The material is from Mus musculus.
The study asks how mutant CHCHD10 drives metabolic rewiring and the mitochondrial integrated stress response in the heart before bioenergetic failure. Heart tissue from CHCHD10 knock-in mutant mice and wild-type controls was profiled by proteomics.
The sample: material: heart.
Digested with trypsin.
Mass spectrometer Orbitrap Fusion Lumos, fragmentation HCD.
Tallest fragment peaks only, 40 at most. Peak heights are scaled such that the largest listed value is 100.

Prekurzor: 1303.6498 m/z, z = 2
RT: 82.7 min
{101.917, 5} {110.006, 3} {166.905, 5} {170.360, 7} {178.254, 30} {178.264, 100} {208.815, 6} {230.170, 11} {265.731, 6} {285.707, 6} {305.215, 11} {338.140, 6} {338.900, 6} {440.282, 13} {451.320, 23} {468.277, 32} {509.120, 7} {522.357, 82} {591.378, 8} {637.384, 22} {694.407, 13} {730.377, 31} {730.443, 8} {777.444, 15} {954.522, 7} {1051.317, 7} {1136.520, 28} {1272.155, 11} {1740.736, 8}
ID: [TMTpro]-YFDSFGDLSSASAIM[Oxidation]GN[Deamidated]AK[TMTpro] (90%)
PTMs: a TMTpro tag on the N-terminus, oxidation on M15, deamidation on N17 and a TMTpro tag on K19
Calculated mass: 2605.2867 Da
Precursor mass error: -0.6 ppm
Matched intensity: 54%
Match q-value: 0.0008
Observed mass: 2605.285 Da
Residues whose order the peaks leave open: F2-D3, S4-D7, L8-A13, I14-M15
Fragment assignments: 305.215 tag ion, 440.282 a1, 451.320 y1, 468.277 b1, 522.357 y2, 637.384 y3, 694.407 y4, 730.377 b3, 777.444 y5-CH4SO, 954.522 y6, 1136.520 b7